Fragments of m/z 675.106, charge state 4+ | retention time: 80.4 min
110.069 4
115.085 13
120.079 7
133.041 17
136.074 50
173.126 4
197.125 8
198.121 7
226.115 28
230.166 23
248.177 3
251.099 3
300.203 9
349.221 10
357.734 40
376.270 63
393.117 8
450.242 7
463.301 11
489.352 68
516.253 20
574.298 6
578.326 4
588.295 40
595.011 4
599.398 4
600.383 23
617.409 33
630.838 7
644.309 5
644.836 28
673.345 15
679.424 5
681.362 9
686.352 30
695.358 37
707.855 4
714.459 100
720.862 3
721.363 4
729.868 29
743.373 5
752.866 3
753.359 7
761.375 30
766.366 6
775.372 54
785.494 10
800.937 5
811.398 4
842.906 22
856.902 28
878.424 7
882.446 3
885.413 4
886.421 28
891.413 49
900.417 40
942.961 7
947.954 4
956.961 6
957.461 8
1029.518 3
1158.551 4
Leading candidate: [+229.1629]-GNDQVRFELTC[+57.0215]YSLAPQIK[+229.1629]
Chance of being right: 0.99
Modified residues: a TMT 6/10/11-plex tag on the N-terminus, carbamidomethylation on C11 and a TMT 6/10/11-plex tag on K19
Calculated monoisotopic mass: 2696.4362 Da
Bonds covered: 15 of 18
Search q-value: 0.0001
Protein: Argininosuccinate synthase (Ass1, P16460)
Position in protein: 122-140
Protein's organism: Mus musculus
Order taken from the database: G1-D3, F7-E8
Interpreted peaks:
y4+: 714.46
y2+: 489.35
y1+: 376.27
b11++: 775.37
Y immonium: 136.07
b13-H2O++: 891.41
y4++: 357.73
b8++: 588.30
b13++: 900.42
b10++: 695.36
y3+: 617.41
b10-H2O++: 686.35
b12++: 856.90
int(PQ): 226.12
b9++: 644.84
y3-NH3+: 600.38
intact tag: 230.17
b3+: 516.25
C(cam) immonium: 133.04
y5+: 785.49
y4-NH3++: 349.22
b14++ 13C: 957.46
int(PQ-CO): 198.12
F immonium: 120.08
b6++: 450.24
b14++: 956.96
b11-H2O++: 766.37
b4+: 644.31
b5+: 743.37
b8-NH3+: 1158.55
y3-H2O+: 599.40
b14-H2O++: 947.95
b6-NH3+: 882.45
int(YS): 251.10
b7-NH3+: 1029.52

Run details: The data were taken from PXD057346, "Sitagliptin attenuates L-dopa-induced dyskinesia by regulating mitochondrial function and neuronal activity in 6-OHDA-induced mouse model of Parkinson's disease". Organism: Mus musculus. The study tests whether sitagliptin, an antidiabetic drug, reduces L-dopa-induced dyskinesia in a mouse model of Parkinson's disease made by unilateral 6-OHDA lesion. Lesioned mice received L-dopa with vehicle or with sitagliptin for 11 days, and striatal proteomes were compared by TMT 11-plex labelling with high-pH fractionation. Sample details: run type: fraction series; material: striatum; mixed conditions: vehicle + L-dopa and sitagliptin + L-dopa; fraction: fraction 01. Protease used: trypsin. Spectra were acquired by HCD fragmentation; the instrument was Orbitrap Exploris 240.